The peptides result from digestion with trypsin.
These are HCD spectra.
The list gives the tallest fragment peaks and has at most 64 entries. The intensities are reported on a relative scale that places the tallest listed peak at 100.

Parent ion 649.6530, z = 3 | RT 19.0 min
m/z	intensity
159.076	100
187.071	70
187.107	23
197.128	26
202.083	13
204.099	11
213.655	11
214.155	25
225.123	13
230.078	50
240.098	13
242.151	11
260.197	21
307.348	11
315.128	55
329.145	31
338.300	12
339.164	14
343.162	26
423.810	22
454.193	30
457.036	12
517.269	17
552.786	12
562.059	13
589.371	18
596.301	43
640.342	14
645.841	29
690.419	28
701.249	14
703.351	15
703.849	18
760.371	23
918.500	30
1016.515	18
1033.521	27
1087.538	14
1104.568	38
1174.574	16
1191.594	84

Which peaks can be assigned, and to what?
260.197 -> y2, 589.371 -> y5, 690.419 -> y6, 918.500 -> y8, 1033.521 -> y9, 517.269 -> y9 2+, 1104.568 -> y10, 552.786 -> y10 2+, 1191.594 -> y11, 596.301 -> y11 2+, 645.841 -> y12 2+, 703.351 -> y13 2+, 760.371 -> y14 2+, 187.071 -> b2, 315.128 -> b3, 1016.515 -> y9-NH3, 1087.538 -> y10-NH3, 1174.574 -> y11-NH3, 159.076 -> a2, 187.107 -> int(VS), 202.083 -> int(SN), 214.155 -> int(QL-CO), 230.078 -> int(ND), 242.151 -> int(QL), 329.145 -> int(NDV), 343.162 -> int(LND), 703.849 -> y13 2+ isotope

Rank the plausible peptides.
- GEQLNDVSADNNTSNKLK: very strong

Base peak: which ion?
The ion observed at m/z 159.076 is a2. It represents the first 2 residues (GE), charge 1+, minus CO.

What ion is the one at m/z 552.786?
Ion y10 2+ is the peak at m/z 552.786: the last 10 residues (ADNNTSNKLK), charge 2+.